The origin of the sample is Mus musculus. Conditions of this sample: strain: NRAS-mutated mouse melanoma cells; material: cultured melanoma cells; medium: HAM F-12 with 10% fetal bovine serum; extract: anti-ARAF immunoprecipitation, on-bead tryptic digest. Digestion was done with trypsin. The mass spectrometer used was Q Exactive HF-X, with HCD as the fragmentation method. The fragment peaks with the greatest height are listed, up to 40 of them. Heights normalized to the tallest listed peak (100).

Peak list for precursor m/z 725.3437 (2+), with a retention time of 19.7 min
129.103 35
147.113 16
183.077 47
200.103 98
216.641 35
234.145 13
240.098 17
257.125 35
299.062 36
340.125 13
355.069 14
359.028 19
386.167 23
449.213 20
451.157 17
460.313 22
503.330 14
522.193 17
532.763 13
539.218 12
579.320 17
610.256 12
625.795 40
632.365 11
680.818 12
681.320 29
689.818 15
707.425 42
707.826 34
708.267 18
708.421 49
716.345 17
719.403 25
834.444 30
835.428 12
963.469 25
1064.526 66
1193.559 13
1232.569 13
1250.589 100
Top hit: AQGETEDSERLSK
Est. probability: 99%
Mods: none; Formula: C57H96N18O26; Mass error: -1.0 ppm; Intensity explained: 65%; Backbone bonds with an ion: 11 of 12
Assignments:
y1 147.113
y2 234.145
y4 503.330
y5 632.365
y6 719.403
y7 834.444
y8 963.469
y9 1064.526
y9++ 532.763
y10 1193.559
y11 1250.589
y11++ 625.795
y12++ 689.818
b2 200.103
b3 257.125
b4 386.167
y1-H2O 129.103
y11-H2O 1232.569
y12-H2O++ 680.818
y12-NH3++ 681.320
b2-NH3 183.077
b3-NH3 240.098
p-H2O++ 716.345